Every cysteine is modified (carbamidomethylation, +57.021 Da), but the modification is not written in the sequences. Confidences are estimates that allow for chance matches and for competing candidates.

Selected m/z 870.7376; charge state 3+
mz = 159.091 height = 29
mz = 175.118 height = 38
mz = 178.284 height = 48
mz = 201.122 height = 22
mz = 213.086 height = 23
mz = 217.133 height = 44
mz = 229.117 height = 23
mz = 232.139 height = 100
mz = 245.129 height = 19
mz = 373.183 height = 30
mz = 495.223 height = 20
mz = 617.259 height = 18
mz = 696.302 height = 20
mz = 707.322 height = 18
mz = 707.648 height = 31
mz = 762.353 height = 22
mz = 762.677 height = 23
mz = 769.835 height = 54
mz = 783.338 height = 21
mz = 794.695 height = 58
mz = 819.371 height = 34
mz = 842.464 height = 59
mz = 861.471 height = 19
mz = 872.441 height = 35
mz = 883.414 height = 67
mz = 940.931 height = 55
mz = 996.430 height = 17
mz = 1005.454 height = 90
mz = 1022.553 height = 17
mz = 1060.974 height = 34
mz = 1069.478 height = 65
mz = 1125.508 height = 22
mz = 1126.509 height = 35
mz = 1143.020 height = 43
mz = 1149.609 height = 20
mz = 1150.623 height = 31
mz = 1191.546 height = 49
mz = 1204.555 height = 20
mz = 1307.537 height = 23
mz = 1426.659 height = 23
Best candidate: IDPFQEDKVFWSEMRPEEDGR - secure
Modified residues: none | Monoisotopic mass: 2609.1857 Da | Bond coverage: 12 of 20 | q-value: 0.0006 | Measured neutral mass: 2609.191 Da
Peak annotations:
mz = 159.091 height = 29 annotation = immonium W
mz = 175.118 height = 38 annotation = y1
mz = 178.284 height = 48 annotation = unknown
mz = 201.122 height = 22 annotation = a2
mz = 213.086 height = 23 annotation = int DP
mz = 217.133 height = 44 annotation = int PF-CO
mz = 229.117 height = 23 annotation = b2
mz = 232.139 height = 100 annotation = y2
mz = 245.129 height = 19 annotation = int PF
mz = 373.183 height = 30 annotation = int PFQ
mz = 495.223 height = 20 annotation = y8++
mz = 617.259 height = 18 annotation = int PFQED
mz = 696.302 height = 20 annotation = y11++
mz = 707.322 height = 18 annotation = unknown
mz = 707.648 height = 31 annotation = unknown
mz = 762.353 height = 22 annotation = unknown
mz = 762.677 height = 23 annotation = unknown
mz = 769.835 height = 54 annotation = y12++
mz = 783.338 height = 21 annotation = unknown
mz = 794.695 height = 58 annotation = y19+++
mz = 819.371 height = 34 annotation = y13++
mz = 842.464 height = 59 annotation = unknown
mz = 861.471 height = 19 annotation = unknown
mz = 872.441 height = 35 annotation = unknown
mz = 883.414 height = 67 annotation = y14++
mz = 940.931 height = 55 annotation = y15++
mz = 996.430 height = 17 annotation = unknown
mz = 1005.454 height = 90 annotation = y16++
mz = 1022.553 height = 17 annotation = unknown
mz = 1060.974 height = 34 annotation = y17-NH3++
mz = 1069.478 height = 65 annotation = y17++
mz = 1125.508 height = 22 annotation = unknown
mz = 1126.509 height = 35 annotation = unknown
mz = 1143.020 height = 43 annotation = y18++
mz = 1149.609 height = 20 annotation = unknown
mz = 1150.623 height = 31 annotation = unknown
mz = 1191.546 height = 49 annotation = y19++
mz = 1204.555 height = 20 annotation = unknown
mz = 1307.537 height = 23 annotation = unknown
mz = 1426.659 height = 23 annotation = unknown

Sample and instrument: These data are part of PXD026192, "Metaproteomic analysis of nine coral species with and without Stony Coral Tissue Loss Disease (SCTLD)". Conditions of this sample: organism: Dichocoenia stokesii; material: coral nubbin (tissue with skeleton). Proteins were cut into peptides with trypsin. Mass spectrometer: Orbitrap Fusion Lumos.